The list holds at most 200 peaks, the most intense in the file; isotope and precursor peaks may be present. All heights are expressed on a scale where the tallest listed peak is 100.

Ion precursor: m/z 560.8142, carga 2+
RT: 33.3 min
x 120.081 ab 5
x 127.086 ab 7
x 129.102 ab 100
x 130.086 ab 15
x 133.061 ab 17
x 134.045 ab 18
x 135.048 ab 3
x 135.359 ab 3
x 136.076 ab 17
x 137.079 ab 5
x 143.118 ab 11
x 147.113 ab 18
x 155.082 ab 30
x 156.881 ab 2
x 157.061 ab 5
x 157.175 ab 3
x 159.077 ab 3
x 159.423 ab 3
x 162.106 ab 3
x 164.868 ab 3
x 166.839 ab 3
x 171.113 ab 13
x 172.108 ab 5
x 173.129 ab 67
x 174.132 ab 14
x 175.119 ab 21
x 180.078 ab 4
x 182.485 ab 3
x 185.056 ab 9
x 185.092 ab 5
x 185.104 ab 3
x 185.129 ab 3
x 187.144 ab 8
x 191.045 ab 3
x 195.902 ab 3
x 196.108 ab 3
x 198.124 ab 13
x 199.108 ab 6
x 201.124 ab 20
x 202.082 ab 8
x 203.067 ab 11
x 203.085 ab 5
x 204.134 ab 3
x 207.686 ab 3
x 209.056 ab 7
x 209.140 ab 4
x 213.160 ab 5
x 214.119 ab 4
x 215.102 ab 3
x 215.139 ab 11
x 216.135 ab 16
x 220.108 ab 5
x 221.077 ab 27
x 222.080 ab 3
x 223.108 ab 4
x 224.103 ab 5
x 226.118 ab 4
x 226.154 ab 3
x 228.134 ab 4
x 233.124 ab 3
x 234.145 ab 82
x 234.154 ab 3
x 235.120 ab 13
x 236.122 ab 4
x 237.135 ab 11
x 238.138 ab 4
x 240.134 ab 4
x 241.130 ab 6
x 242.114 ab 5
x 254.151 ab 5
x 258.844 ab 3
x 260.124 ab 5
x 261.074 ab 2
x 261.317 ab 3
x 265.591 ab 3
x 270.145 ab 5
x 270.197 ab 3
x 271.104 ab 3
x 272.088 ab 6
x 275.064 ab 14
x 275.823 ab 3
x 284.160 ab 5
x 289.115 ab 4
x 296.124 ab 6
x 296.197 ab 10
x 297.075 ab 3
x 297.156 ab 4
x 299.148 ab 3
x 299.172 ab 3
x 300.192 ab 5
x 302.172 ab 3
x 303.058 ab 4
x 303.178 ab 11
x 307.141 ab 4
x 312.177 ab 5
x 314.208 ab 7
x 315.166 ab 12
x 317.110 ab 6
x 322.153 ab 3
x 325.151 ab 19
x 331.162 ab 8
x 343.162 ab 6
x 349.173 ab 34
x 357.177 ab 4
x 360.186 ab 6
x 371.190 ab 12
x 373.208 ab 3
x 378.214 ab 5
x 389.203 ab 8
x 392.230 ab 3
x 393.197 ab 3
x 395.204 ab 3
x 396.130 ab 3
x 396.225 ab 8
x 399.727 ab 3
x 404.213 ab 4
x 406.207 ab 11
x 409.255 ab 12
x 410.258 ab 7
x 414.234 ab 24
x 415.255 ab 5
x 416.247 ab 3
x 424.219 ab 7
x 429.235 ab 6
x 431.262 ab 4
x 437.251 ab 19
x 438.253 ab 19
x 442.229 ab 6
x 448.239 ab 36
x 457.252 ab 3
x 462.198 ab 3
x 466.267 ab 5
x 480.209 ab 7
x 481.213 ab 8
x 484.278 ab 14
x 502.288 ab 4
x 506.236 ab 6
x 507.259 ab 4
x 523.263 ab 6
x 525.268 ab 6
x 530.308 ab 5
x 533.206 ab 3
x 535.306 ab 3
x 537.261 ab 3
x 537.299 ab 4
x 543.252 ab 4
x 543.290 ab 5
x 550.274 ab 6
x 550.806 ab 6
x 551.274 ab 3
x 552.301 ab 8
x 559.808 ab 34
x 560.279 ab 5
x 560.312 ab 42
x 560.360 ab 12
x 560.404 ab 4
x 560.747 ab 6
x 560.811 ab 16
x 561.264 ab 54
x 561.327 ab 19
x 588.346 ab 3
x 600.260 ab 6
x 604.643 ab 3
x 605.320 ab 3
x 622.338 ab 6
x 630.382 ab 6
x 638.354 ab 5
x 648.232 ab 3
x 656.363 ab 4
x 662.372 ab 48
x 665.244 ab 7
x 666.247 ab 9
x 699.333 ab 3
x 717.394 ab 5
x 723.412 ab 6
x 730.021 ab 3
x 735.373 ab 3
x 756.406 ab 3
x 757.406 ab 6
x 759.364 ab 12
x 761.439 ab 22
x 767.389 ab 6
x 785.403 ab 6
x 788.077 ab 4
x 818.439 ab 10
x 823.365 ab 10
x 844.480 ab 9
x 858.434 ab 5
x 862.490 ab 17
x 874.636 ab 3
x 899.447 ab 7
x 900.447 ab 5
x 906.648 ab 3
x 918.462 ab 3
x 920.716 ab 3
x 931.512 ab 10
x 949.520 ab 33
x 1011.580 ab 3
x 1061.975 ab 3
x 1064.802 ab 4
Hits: {"[Carbamyl]-KSTVTIVDSK": "99%"}
Elemental formula: C47H85N13O18; Error: +0.3 ppm; Bonds covered: 8 of 9; Protein's organism: Homo sapiens; Measured neutral mass: 1119.614 Da; Order not fixed by the main ion series: T5-I6
Ions assigned:
m/z 129.102: y1-H2O
m/z 234.145: y2
m/z 662.372: y6
m/z 448.239: y4
m/z 349.173: y3
m/z 949.520: y9
m/z 761.439: y7
m/z 147.113: y1
m/z 862.490: y8
m/z 560.811: precursor^2
m/z 216.135: y2-H2O
m/z 130.086: y1-NH3
m/z 931.512: y9-H2O
m/z 296.197: internal VTI-H2O
m/z 844.480: y8-H2O
m/z 552.301: precursor-NH3^2
m/z 389.203: internal STVT
m/z 331.162: y3-H2O
m/z 314.208: internal VTI
m/z 343.162: b3-NH3
m/z 442.229: b4-NH3
m/z 429.235: internal TIVD
m/z 241.130: b2-H2O
m/z 360.186: b3
m/z 172.108: b1
m/z 284.160: internal TVT-H2O
m/z 415.255: internal TVTI
m/z 242.114: b2-NH3
m/z 656.363: b6-NH3
m/z 302.172: internal TVT

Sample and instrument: The sample was sourced from Homo sapiens. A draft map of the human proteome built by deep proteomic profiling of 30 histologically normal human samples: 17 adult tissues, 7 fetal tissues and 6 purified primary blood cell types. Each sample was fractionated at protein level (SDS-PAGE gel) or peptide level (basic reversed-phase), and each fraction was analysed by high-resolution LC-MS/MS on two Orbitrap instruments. Experimental condition: clinical group: histologically normal; time: fetal; material: heart; extract: basic reversed-phase peptide fractionation; method: basic reversed-phase fractionation, LTQ Orbitrap Elite; fraction: 09. The protein sample was treated with trypsin for digestion. MS2 fragmentation method: HCD.